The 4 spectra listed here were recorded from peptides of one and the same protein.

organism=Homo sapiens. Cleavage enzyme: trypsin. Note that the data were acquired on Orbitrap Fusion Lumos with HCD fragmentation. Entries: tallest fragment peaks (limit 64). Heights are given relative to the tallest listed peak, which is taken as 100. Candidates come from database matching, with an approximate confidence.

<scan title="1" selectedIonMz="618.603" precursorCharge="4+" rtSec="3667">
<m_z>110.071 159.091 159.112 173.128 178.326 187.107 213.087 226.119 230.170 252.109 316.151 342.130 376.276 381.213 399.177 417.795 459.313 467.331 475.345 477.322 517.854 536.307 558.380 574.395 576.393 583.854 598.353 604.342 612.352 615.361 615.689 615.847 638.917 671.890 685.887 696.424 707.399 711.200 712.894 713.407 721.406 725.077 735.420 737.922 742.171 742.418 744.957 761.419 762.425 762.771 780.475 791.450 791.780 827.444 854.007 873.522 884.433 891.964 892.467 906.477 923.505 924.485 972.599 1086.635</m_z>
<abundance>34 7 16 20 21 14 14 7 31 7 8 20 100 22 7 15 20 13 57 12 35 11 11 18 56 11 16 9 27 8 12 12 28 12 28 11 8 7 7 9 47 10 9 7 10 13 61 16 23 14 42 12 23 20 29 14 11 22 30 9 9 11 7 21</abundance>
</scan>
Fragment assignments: y1 +K(+229.16) 376.276 | y2 +T 477.322 | y3^2 +K(+229.16) 417.795 | y4^2 +V 467.331 | y5^2 +T 517.854 | y6^2 +L 574.395 | y7^2 +E 638.917 | y8^2 +D 696.424 | y9^2 +P 744.957 | y10^2 +A 780.475 | y11^2 +F 854.007 | y12^3 +H 615.361 | y16^3 762.425 | y17^3 +S 791.450 | b2 +VS 187.107 | y2-H2O 459.313 | a2 159.112 | internal SLD 316.151 | internal PDE 342.130 | internal NHF 399.177 | internal TVK(+229.16) 558.380 | H immonium 110.071 | whole tag 230.170 | y17^3 M+1 791.780
Putative peptide: VSLDVNHFAPDELTVK(+229.16)TK(+229.16)
Conf.: 99%

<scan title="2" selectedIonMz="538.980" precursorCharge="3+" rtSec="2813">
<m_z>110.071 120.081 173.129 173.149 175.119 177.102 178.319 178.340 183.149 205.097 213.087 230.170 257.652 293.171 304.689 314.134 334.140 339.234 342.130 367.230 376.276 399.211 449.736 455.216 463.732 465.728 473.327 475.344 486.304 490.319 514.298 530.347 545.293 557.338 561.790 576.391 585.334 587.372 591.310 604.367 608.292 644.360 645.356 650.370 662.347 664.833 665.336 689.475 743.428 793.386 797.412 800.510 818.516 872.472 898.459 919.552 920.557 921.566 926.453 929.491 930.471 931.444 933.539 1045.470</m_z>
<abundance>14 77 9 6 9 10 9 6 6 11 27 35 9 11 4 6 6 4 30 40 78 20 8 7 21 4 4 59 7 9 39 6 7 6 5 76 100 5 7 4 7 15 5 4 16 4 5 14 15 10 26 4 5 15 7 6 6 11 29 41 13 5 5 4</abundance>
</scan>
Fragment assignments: y1 +K(+229.16) 376.276 | y2 +V 475.344 | y3 +T 576.391 | y4 +L 689.475 | y5 +E 818.516 | y6 +D 933.539 | b1 +(+229.16)-H 367.230 | b2 +F 514.298 | b2^2 257.652 | b3 +A 585.334 | b3^2 293.171 | b5 +PD 797.412 | b5^2 399.211 | b6 +E 926.453 | b6^2 463.732 | y5-H2O 800.510 | b8-H2O^2 561.790 | a1 339.234 | a2 486.304 | a3 557.338 | a6 898.459 | internal PD 213.087 | internal PDE 342.130 | internal PDEL 455.216 | H immonium 110.071 | F immonium 120.081 | whole tag 230.170
Putative peptide: (+229.16)-HFAPDELTVK(+229.16)
Conf.: 99%

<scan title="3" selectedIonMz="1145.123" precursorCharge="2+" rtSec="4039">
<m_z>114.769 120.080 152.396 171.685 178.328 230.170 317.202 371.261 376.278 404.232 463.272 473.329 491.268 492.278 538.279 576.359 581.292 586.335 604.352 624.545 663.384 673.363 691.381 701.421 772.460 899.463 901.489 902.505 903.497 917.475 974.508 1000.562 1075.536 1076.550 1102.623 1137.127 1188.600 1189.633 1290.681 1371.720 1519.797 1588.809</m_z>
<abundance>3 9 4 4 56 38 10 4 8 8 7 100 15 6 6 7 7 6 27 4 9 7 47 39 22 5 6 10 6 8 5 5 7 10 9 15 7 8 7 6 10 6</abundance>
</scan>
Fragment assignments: y1 +K(+229.16) 376.278 | y2 +P 473.329 | y4 +PM 701.421 | y5 +A 772.460 | y6 +E 901.489 | y7 +V 1000.562 | b1 +(+229.16)-S 317.202 | b2 +S 404.232 | b3 +S 491.268 | b4 +L 604.352 | b5 +S 691.381 | b7 +PE 917.475 | b8 +G 974.508 | b9 +T 1075.536 | b14 1588.809 | b4-H2O 586.335 | b5-H2O 673.363 | b7-H2O 899.463 | a3 463.272 | a5 663.384 | whole tag 230.170
Putative peptide: (+229.16)-SSSLSPEGTLTVEAPMPK(+229.16)
Conf.: 99%

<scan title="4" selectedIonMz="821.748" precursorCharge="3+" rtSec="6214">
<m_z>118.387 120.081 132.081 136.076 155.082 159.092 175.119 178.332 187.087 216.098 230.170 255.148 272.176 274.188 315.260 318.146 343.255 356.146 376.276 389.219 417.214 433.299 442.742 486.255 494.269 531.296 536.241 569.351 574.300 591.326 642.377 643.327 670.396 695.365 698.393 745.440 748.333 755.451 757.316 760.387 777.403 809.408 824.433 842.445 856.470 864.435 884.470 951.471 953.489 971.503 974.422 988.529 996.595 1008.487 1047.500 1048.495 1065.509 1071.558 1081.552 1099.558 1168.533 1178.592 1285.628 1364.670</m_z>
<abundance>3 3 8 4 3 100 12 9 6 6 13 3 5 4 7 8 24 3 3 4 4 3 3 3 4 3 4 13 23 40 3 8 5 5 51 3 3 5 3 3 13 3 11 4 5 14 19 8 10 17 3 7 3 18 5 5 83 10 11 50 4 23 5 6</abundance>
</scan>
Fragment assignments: y1 +R 175.119 | y2 +V 274.188 | y4 +GY 494.269 | y5 +P 591.326 | y6 +W 777.403 | y7 +S 864.435 | y8 +S 951.471 | y9 +G 1008.487 | y10 +G 1065.509 | y11 +L 1178.592 | y12 +W 1364.670 | b1 +(+229.16)-L 343.255 | b3 +PE 569.351 | b4 +E 698.393 | b5 +W 884.470 | b6 +S 971.503 | b7 +Q 1099.558 | b8 +W 1285.628 | y5-NH3 574.300 | y6-NH3 760.387 | y10-H2O 1047.500 | y10-NH3 1048.495 | b6-H2O 953.489 | b7-H2O 1081.552 | a1 315.260 | a4 670.396 | a5 856.470 | internal PG 155.082 | internal SQ 216.098 | internal PGY 318.146 | internal PEE 356.146 | internal PGYV 417.214 | internal PEEWSQ 757.316 | Y immonium 136.076 | W immonium 159.092 | whole tag 230.170
Putative peptide: (+229.16)-LPEEWSQWLGGSSWPGYVR
Conf.: 99%

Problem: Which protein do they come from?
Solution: Heat shock protein beta-1 (HSPB1, P04792).

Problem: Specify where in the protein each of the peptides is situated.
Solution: LPEEWSQWLGGSSWPGYVR (38-56), VSLDVNHFAPDELTVKTK (97-114), HFAPDELTVK (103-112), SSSLSPEGTLTVEAPMPK (154-171).

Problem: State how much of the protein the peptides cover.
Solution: The sequence coverage is 55 of 205 residues, equal to 27%.